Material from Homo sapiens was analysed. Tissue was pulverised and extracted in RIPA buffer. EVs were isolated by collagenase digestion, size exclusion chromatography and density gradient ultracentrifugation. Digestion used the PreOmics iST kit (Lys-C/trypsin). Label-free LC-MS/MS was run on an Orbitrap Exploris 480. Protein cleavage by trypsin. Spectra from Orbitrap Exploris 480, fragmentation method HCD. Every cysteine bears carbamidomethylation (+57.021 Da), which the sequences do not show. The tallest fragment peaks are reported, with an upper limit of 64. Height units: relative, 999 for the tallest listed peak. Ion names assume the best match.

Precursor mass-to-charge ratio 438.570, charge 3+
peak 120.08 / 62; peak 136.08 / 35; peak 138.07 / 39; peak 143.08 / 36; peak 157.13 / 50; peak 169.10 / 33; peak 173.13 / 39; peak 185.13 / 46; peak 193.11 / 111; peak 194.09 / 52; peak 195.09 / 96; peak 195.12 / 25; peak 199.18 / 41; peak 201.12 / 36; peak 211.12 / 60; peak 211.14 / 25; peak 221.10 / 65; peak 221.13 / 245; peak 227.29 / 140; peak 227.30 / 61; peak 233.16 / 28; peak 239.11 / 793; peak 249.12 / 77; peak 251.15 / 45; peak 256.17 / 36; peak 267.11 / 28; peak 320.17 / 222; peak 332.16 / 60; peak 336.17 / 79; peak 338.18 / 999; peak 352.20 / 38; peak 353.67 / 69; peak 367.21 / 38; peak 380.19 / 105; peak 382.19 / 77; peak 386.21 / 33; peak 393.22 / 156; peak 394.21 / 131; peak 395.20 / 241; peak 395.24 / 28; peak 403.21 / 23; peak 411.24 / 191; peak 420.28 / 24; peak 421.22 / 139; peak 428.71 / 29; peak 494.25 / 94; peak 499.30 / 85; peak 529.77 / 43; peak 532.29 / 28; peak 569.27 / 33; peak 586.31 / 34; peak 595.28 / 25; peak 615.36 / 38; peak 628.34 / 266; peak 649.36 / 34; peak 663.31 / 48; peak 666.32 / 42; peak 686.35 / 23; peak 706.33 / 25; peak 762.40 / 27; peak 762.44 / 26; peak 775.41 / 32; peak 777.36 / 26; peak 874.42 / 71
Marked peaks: y5 (569.27), y6 +H (706.33), y6++ (353.67), y7 +A (777.36), y8 +P (874.42), y9++ +L (494.25), y10++ +A (529.77), y11++ +L (586.31), b2 +AA (143.08), b3 +L (256.17), y8-H2O++ (428.71), imm Y (136.08)
Peptide candidates:
1. AALALPAHSYSGR [0.90]
Molecular formula: C58H92N18O17
Share of listed intensity explained: 9%
Protein's organism: Homo sapiens
Precursor neutral mass: 1312.688 Da
Residues whose order the peaks leave open: S9-R13